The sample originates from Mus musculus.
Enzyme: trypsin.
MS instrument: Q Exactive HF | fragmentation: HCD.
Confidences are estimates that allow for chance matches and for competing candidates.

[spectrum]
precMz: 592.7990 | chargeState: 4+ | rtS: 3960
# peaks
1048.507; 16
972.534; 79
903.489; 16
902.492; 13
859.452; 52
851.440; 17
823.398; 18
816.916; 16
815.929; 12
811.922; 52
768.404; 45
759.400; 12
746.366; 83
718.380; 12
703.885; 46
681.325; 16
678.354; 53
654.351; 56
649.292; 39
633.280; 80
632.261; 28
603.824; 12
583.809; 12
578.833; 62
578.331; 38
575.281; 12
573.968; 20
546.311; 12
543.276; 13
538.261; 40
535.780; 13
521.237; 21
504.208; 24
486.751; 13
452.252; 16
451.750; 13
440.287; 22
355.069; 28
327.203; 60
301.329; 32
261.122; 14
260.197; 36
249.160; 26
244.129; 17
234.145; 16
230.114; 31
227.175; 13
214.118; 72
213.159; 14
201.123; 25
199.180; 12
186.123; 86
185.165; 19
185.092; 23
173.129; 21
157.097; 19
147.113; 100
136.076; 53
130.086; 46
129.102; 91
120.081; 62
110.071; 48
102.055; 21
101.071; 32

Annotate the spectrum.
y1 = 147.113 | y2 = 260.197 | y9^2 = 546.311 | y10^2 = 603.824 | y11^2 = 654.351 | y12^2 = 703.885 | y13^2 = 768.404 | y14^2 = 811.922 | y15^3 = 573.968 | b2 = 244.129 | b4 = 521.237 | b4^2 = 261.122 | b5 = 649.292 | y1-H2O = 129.102 | y1-NH3 = 130.086 | y13-H2O^2 = 759.400 | y15-H2O^2 = 851.440 | b4-NH3 = 504.208 | b5-NH3 = 632.261 | Imm-Q = 101.071 | Imm-E = 102.055 | Imm-Y = 136.076

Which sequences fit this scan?
KN[Deamidated]YNQPSEVTDRYDLGQVIK
P(correct): 0.90
Next best: KNYN[Deamidated]QPSEVTDRYDLGQVIK (prob. 0.05)

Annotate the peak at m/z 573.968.
m/z 573.968, ion y15^3, the last 15 residues (PSEVTDRYDLGQVIK), charge 3+.

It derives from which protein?
CaM kinase-like vesicle-associated protein (Camkv, Q3UHL1), residues 12 to 31.

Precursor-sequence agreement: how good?
Using the theoretical m/z of 592.7999, one obtains an error of -1.6 ppm.

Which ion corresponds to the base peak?
m/z 147.113 is y1: the last residue (K), charge 1+.